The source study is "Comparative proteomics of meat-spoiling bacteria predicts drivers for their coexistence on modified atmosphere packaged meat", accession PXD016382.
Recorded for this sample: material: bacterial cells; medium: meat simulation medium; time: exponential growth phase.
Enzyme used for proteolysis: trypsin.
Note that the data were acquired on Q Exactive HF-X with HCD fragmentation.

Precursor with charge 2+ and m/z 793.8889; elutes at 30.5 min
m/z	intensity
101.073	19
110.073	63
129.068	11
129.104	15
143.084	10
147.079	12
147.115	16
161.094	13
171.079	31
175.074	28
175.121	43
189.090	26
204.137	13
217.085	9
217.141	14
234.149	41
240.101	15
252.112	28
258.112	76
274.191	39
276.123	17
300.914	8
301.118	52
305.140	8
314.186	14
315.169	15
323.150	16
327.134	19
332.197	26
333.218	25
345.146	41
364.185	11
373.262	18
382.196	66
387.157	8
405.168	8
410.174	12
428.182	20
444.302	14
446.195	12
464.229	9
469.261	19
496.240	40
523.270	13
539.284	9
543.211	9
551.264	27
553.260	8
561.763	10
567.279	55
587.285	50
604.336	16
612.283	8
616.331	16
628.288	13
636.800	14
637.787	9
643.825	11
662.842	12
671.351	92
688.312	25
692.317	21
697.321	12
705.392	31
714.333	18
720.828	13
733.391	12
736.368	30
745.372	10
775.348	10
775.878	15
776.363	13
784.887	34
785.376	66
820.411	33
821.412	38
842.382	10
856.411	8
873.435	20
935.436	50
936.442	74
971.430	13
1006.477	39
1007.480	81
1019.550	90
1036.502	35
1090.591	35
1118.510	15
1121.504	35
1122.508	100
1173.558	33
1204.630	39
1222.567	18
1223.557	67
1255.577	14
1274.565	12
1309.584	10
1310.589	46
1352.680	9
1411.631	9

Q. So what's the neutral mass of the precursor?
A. Neutral mass = 2 × (m/z − 1.00728) = 1585.763 Da.

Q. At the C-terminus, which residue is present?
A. Lysine [K].

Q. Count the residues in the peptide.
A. The peptide has 13 residues.

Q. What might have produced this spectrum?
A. DGQIHYQEFHQGK (fairly high)

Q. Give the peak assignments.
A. y1+ (147.115), y2+ (204.137), y3+ (332.197), y4+ (469.261), y5+ (616.331), y6+ (745.372), y7+ (873.435), y8+ (1036.502), y9+ (1173.558), y9++ (587.285), y10++ (643.825), y12++ (736.368), b3+ (301.118), b5+ (551.264), b6+ (714.333), b7+ (842.382), b8+ (971.430), b9+ (1118.510), b10+ (1255.577), b10++ (628.288), b11++ (692.317), b12++ (720.828), y1-H2O+ (129.104), y3-H2O+ (314.186), y3-NH3+ (315.169), y6-H2O++ (364.185), y7-NH3+ (856.411), a5+ (523.270), p-H2O++ (784.887), p-NH3++ (785.376), int. HQG (323.150), immonium Q (101.073), immonium H (110.073)
Further peaks fit a co-eluting peptide: SSTSTDANDTC(cam)AVVR (2+, m/z 792.36): b2+ (175.074), y1+ (175.121), y2+ (274.191), b3+ (276.123), y3+ (373.262), y4+ (444.302), y5+ (604.336), y7+ (820.411)